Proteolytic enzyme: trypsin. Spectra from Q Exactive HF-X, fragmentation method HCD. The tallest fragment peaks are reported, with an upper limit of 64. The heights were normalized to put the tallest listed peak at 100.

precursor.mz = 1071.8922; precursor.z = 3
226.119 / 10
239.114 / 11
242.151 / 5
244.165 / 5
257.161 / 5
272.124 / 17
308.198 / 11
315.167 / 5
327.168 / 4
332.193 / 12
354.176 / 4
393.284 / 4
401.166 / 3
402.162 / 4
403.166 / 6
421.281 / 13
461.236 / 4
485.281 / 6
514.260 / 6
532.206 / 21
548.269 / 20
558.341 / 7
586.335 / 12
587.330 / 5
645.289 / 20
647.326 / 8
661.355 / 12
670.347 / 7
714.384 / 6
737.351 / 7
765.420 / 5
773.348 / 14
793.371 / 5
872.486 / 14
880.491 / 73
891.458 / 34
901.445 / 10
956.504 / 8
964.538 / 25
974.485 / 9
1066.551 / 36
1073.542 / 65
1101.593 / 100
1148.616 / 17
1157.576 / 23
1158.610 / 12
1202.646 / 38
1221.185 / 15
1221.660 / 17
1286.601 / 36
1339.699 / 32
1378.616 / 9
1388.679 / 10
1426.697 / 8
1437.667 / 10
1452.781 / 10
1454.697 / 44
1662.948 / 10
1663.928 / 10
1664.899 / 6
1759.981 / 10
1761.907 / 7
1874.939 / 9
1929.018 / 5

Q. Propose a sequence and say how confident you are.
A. AAEMELQKQQEPAPPLLHTPLPFVSENAK 99%

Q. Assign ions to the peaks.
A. int. HT = 239.114, int. LQ = 242.151, int. QK = 257.161, b3 = 272.124, int. PPL = 308.198, y3-NH3 = 315.167, y3 = 332.193, int. SENA = 402.162, b4 = 403.166, int. PPLL = 421.281, y4 = 461.236, int. KQQE = 514.260, b5 = 532.206, y5 = 548.269, int. PPLLH = 558.341, b6 = 645.289, y6 = 647.326, y12-H2O^2 = 661.355, y12^2 = 670.347, b7 = 773.348, y16^2 = 880.491, y8 = 891.458, b8 = 901.445, y18^2 = 964.538, y10 = 1101.593, y21-NH3^2 = 1148.616, b10 = 1157.576, y11 = 1202.646, b11 = 1286.601, y12 = 1339.699, a13 = 1426.697, b13-NH3 = 1437.667, y13 = 1452.781, b13 = 1454.697, y15 = 1662.948, y16 = 1759.981, b16 = 1761.907, b17 = 1874.939

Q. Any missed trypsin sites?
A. Yes, 1: after K8.

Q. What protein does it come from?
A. Homeobox protein TGIF2 (Tgif2, Q8C0Y1), residues 209 to 237.

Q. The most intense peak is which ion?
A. The peak at m/z 1101.593 is y10: the last 10 residues (PLPFVSENAK), charge 1+.